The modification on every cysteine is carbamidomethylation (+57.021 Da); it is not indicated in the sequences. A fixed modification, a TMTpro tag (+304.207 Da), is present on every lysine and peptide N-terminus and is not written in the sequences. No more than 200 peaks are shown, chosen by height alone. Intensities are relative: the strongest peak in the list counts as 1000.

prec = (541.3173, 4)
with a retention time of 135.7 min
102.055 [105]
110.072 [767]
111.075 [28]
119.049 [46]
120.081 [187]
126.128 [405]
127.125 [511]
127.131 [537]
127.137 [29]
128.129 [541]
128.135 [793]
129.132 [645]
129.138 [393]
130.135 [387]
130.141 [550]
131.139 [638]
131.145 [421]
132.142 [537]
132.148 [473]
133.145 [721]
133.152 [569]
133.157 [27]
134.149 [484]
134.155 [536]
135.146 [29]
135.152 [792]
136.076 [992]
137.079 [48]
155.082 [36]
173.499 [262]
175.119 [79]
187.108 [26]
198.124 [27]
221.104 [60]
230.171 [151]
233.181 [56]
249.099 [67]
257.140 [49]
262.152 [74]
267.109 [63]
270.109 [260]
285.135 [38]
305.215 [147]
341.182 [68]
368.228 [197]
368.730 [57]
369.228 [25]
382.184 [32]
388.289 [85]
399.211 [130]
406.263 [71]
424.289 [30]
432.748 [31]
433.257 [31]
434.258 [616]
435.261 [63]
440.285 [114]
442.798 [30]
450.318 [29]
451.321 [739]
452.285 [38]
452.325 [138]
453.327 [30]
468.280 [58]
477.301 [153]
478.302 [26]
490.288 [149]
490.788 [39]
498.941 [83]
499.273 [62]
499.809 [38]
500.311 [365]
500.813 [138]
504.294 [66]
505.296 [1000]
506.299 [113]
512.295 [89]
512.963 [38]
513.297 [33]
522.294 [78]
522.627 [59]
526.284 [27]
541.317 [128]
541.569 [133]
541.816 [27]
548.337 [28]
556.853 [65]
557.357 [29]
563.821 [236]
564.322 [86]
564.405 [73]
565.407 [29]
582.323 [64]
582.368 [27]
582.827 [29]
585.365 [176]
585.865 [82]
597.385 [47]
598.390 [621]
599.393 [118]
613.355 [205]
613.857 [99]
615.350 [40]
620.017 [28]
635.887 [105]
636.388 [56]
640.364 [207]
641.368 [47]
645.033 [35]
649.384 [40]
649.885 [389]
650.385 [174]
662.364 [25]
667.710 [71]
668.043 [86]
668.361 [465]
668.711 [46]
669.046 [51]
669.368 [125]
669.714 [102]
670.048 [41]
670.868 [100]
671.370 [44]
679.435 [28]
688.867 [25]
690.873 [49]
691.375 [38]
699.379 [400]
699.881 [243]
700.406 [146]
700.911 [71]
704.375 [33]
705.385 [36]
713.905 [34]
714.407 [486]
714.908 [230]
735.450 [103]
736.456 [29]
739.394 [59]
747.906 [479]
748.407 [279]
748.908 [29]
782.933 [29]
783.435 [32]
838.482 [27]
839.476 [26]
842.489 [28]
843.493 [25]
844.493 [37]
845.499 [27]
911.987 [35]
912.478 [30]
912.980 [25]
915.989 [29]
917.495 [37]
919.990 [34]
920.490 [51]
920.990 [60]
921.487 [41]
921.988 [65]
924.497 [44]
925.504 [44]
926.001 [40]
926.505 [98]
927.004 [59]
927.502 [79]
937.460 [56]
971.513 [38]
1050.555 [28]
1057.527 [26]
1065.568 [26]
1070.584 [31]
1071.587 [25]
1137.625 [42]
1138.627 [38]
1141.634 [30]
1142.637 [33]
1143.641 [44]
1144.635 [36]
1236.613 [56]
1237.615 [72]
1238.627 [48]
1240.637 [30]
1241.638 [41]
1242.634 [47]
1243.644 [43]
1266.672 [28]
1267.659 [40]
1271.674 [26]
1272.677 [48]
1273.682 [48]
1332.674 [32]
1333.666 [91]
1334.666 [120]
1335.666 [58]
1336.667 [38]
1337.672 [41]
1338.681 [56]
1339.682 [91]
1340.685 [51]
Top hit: FKDLGEEHFK (prob. 0.99)
Modifications: only the fixed ones | Monoisotopic mass: 2161.2353 Da | Share of listed intensity explained: 56% | Protein: Albumin (ALB, P02769) | Location: 35-44 | Precursor neutral mass: 2161.240 Da | Order not shown by the fragments: none
Fragment matches: 102.06 is imm(E) | 110.07 is imm(H) | 111.08 is imm(H) iso1 | 120.08 is imm(F) | 126.13 is tag reporter | 127.13 is tag reporter | 127.13 is tag reporter | 127.14 is tag reporter | 128.13 is tag reporter | 128.14 is tag reporter | 129.13 is tag reporter | 129.14 is tag reporter | 130.14 is tag reporter | 130.14 is tag reporter | 131.14 is tag reporter | 131.15 is tag reporter | 132.14 is tag reporter | 132.15 is tag reporter | 133.15 is tag reporter | 133.15 is tag reporter | 133.16 is tag reporter | 134.15 is tag reporter | 134.16 is tag reporter | 135.15 is tag reporter | 135.15 is tag reporter | 305.22 is whole tag | 368.23 is y3^2 | 368.73 is y3^2 iso1 | 369.23 is y3^2 iso2 | 424.29 is a1 | 432.75 is y4^2 | 442.80 is b2^2 | 451.32 is y1 | 452.29 is b1 | 452.33 is y1 iso1 | 453.33 is y1 iso2 | 500.31 is b3^2 | 500.81 is b3^2 iso1 | 522.29 is b8^3 | 522.63 is b8^3 iso1 | 541.32 is prec^4 | 541.57 is prec^4 iso1 | 541.82 is prec^4 iso2 | 548.34 is b4-17^2 | 556.85 is b4^2 | 557.36 is b4^2 iso1 | 582.32 is y7^2 | 582.83 is y7^2 iso1 | 585.37 is b5^2 | 585.87 is b5^2 iso1 | 598.39 is y2 | 599.39 is y2 iso1 | 649.89 is b6^2 | 650.39 is b6^2 iso1 | 714.41 is b7^2 | 714.91 is b7^2 iso1 | 735.45 is y3 | 736.46 is y3 iso1 | 782.93 is b8^2 | 783.44 is b8^2 iso1 | 1050.56 is y6

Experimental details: Organism: Mus musculus. Proteins were cut into peptides with trypsin. These are HCD spectra acquired on Orbitrap Fusion.